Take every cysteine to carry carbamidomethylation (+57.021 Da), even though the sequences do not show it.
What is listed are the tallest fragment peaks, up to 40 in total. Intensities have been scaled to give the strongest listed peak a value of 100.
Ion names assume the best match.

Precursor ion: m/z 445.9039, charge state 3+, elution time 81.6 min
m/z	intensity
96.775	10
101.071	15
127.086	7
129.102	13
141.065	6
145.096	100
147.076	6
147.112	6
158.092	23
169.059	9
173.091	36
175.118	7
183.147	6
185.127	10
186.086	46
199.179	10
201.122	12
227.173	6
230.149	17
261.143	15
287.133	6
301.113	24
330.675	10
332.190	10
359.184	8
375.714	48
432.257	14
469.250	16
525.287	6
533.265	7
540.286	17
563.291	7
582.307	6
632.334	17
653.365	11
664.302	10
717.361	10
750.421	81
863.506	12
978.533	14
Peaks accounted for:
mz,ion
101.071,Q immonium
129.102,y1-H2O
145.096,a2
147.112,y1
158.092,AN-CO internal
173.091,b2
185.127,LA internal
186.086,AN internal
287.133,b3
301.113,NAD internal
332.190,y3
375.714,y7²⁺
432.257,y8²⁺
469.250,y4
525.287,y10²⁺
540.286,y5
582.307,y11²⁺
653.365,y6
750.421,y7
863.506,y8
978.533,y9
Proposed peptide: TANADLPLAHGQK
Match confidence: confident, 99%
Next best: -
Mods: none
Calculated monoisotopic mass: 1334.6943 Da
Mass error: -3.3 ppm
Matched intensity: 74%
Bonds covered: 10 of 12
Measured neutral mass: 1334.690 Da
Order not fixed by the main ion series: T1-A2, G11-Q12

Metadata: Digestion protease: trypsin. Note that the data were acquired on Q Exactive with HCD fragmentation.